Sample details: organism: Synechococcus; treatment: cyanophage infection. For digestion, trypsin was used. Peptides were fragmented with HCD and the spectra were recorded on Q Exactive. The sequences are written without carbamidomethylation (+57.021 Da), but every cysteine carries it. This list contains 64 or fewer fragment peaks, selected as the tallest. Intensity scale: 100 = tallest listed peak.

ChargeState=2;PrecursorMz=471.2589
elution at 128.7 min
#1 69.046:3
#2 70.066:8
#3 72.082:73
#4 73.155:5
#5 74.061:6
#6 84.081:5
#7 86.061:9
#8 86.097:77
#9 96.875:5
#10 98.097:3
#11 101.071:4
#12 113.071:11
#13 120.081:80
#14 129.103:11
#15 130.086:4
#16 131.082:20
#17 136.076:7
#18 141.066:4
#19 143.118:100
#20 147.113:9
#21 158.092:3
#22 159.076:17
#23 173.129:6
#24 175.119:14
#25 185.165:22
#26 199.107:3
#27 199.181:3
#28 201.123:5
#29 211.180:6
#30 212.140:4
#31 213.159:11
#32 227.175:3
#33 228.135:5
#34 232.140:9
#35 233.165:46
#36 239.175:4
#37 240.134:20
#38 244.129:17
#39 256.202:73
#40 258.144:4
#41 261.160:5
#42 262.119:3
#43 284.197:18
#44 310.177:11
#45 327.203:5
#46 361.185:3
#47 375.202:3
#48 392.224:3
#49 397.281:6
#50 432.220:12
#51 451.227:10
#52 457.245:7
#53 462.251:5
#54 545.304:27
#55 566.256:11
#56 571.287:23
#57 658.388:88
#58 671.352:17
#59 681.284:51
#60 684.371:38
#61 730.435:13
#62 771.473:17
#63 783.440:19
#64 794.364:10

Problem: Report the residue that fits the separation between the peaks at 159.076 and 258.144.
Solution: A gap of 99.068 fits valine (V), residue mass 99.068.

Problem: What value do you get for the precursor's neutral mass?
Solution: 940.503 Da; that is (m/z − 1.00728) times 2.

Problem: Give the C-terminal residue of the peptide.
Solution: K = lysine.

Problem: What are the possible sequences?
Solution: GTVLNFYK, probability 99%

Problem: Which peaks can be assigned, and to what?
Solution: 72.082 -> imm. V | 74.061 -> imm. T | 84.081 -> imm. K-NH3 | 86.097 -> imm. L/I | 120.081 -> imm. F | 129.103 -> y1-H2O | 130.086 -> y1-NH3 | 131.082 -> a2 | 136.076 -> imm. Y | 141.066 -> b2-H2O | 147.113 -> y1 | 159.076 -> b2 | 240.134 -> b3-H2O | 258.144 -> b3 | 310.177 -> y2 | 327.203 -> int VLN | 375.202 -> int LNF | 392.224 -> y6++ | 457.245 -> y3 | 462.251 -> precursor-H2O++ | 571.287 -> y4 | 684.371 -> y5 | 783.440 -> y6

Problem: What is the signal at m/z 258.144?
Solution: The peak at m/z 258.144 is assigned to b3, which represents the first 3 residues (GTV), charge 1+.

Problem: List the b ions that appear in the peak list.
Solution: b2 and b3.

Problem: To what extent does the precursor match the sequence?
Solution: m/z (calc) = 471.2582; error = +1.5 ppm.

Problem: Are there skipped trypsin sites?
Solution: None were missed.